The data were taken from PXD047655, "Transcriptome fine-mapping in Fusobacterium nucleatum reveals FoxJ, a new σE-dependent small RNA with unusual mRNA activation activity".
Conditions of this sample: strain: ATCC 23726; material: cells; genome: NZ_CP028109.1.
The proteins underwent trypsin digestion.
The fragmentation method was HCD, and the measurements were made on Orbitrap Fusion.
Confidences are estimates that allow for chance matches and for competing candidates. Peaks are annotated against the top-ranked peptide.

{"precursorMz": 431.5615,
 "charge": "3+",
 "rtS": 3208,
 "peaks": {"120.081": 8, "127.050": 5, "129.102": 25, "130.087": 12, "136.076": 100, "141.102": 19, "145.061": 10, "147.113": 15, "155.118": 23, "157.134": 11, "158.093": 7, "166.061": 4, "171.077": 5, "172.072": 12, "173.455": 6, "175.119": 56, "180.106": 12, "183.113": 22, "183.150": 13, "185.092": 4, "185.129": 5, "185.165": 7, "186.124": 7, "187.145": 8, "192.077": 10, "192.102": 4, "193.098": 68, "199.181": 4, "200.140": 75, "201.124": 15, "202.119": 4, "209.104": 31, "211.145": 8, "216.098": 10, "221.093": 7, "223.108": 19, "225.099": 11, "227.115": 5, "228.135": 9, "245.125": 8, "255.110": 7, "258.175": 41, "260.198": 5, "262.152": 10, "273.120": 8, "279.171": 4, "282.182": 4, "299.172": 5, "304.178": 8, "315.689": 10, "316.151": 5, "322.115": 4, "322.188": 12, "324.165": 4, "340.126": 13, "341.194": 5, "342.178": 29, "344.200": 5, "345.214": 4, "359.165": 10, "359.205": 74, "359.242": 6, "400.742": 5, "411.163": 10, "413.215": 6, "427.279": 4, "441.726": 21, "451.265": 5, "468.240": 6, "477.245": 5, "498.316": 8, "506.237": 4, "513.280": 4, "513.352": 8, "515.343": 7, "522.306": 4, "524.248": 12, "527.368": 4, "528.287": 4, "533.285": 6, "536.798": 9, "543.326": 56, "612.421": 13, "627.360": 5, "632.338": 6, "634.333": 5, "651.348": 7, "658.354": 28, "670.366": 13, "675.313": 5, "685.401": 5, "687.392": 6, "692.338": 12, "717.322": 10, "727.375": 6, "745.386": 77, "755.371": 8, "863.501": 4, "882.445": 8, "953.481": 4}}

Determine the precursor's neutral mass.
1291.663 Da, the result of (m/z minus 1.00728) times 3.

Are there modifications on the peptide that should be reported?
Yes, it bears deamidation on N8.

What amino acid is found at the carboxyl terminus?
Residue: arginine (R).

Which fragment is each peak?
175.119  y1
515.343  y4
258.175  y4^2
315.689  y5^2
687.392  y6
344.200  y6^2
400.742  y7^2
451.265  y8^2
536.798  y10^2
221.093  b2
158.093  y1-NH3
427.279  y3-NH3
498.316  y4-NH3
670.366  y6-NH3
528.287  y10-NH3^2
193.098  a2
255.110  GNT-H2O internal
273.120  GNT internal
136.076  immonium Y

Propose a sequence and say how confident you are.
GYGNTLGN[Deamidated]ALRR (99%)

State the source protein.
DNA-directed RNA polymerase subunit alpha (rpoA, Q8RE44), residues 33 to 44.